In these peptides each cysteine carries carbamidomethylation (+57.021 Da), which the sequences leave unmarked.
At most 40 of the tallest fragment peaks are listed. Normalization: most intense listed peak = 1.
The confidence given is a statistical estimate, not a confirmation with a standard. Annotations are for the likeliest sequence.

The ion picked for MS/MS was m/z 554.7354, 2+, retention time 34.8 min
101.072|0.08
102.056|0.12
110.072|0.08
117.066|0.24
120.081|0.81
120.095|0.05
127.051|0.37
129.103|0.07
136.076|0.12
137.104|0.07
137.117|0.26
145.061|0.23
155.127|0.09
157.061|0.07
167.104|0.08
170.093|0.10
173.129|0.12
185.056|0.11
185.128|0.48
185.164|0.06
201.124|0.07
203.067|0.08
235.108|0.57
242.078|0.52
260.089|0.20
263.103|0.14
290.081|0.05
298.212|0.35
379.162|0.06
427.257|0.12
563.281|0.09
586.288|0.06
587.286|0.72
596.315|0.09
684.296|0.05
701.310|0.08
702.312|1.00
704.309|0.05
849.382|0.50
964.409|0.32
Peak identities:
- 102.056: immonium E
- 117.066: a2
- 120.081: immonium F
- 127.051: b2-H2O
- 145.061: b2
- 185.056: SD-H2O internal
- 185.128: y1
- 203.067: SD internal
- 235.108: DF-CO internal
- 242.078: b3-H2O
- 260.089: b3
- 263.103: DF internal
- 290.081: CE internal
- 298.212: y2
- 427.257: y3
- 587.286: y4
- 684.296: y5-H2O
- 702.312: y5
- 849.382: y6
- 964.409: y7
Match: GSDFDCELR(+10.01) (0.99)
Error: +2.9 ppm; Matched intensity: 80%

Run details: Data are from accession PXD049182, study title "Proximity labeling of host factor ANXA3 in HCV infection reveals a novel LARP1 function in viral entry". Proteolysis: trypsin. Instrument and fragmentation method: Q Exactive, HCD.